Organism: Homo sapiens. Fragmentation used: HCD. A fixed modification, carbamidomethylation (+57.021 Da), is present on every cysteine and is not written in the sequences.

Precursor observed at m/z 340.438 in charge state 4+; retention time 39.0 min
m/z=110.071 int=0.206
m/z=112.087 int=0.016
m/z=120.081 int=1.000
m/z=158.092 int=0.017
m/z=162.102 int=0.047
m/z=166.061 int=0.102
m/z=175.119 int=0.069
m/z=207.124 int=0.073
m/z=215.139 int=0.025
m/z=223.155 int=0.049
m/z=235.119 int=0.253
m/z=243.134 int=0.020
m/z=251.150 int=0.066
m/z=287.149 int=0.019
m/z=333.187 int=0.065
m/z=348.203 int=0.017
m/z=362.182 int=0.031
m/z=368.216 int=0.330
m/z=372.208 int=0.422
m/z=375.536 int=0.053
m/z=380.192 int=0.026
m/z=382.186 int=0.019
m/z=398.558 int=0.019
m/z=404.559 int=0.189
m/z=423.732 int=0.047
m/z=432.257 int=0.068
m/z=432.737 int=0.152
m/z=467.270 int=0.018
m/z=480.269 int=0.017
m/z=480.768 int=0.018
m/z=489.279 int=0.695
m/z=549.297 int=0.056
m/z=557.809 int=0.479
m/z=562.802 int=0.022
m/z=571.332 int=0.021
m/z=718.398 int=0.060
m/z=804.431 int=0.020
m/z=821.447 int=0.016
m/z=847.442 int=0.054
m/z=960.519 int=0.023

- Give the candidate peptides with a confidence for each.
  FPHLEFRSIRG (very high, 99%)

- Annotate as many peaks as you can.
  m/z 110.071: immonium H
m/z 112.087: immonium R-NH3
m/z 120.081: immonium F
m/z 207.124: int(PH-CO)
m/z 215.139: int(LE-CO)
m/z 223.155: int(HL-CO)
m/z 235.119: int(PH)
m/z 243.134: int(LE)
m/z 251.150: int(HL)
m/z 348.203: int(PHL)
m/z 362.182: int(HLE-H2O)
m/z 368.216: y6++
m/z 372.208: y9+++
m/z 380.192: int(HLE)
m/z 382.186: b3
m/z 404.559: y10+++
m/z 423.732: y7-H2O++
m/z 432.257: y4
m/z 432.737: y7++
m/z 480.269: y8-H2O++
m/z 480.768: y8-NH3++
m/z 489.279: y8++
m/z 549.297: y9-NH3++
m/z 557.809: y9++
m/z 571.332: y5-NH3
m/z 718.398: y6-NH3
m/z 847.442: y7-NH3
m/z 960.519: y8-NH3